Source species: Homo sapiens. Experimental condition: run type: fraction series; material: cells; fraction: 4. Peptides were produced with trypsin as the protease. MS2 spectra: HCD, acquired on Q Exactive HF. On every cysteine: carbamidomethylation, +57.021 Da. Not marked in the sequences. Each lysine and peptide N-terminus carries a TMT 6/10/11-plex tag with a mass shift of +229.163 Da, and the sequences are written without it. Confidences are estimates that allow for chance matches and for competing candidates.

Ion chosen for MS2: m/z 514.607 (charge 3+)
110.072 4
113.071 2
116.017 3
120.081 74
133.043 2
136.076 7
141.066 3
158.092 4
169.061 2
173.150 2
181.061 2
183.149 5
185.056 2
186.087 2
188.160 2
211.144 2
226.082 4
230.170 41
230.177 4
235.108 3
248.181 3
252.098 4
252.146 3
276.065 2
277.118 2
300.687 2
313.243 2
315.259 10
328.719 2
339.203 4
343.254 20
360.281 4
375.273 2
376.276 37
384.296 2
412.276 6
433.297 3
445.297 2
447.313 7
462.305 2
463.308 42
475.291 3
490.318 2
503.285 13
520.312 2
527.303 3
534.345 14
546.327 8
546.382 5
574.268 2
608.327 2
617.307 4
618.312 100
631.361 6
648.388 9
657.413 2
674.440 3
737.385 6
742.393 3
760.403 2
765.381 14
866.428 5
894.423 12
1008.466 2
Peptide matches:
1) ICDFENASK	almost certain, 99%
Mods: only the fixed ones
Cleavages seen: 8 of 8
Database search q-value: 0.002
Taxon: Homo sapiens
Order not shown by the fragments: none
Labelled peaks: 120.081 -> F immonium | 133.043 -> C(cam) immonium | 158.092 -> int. NA-CO | 186.087 -> int. NA | 230.170 -> cleaved tag | 276.065 -> int. CD | 277.118 -> int. FE | 315.259 -> a1 | 343.254 -> b1 | 376.276 -> y1 | 445.297 -> y2-H2O | 463.308 -> y2 | 475.291 -> a2 | 503.285 -> b2 | 534.345 -> y3 | 618.312 -> b3 | 631.361 -> y4-NH3 | 648.388 -> y4 | 737.385 -> a4 | 760.403 -> y5-NH3 | 765.381 -> b4 | 866.428 -> a5 | 894.423 -> b5 | 1008.466 -> b6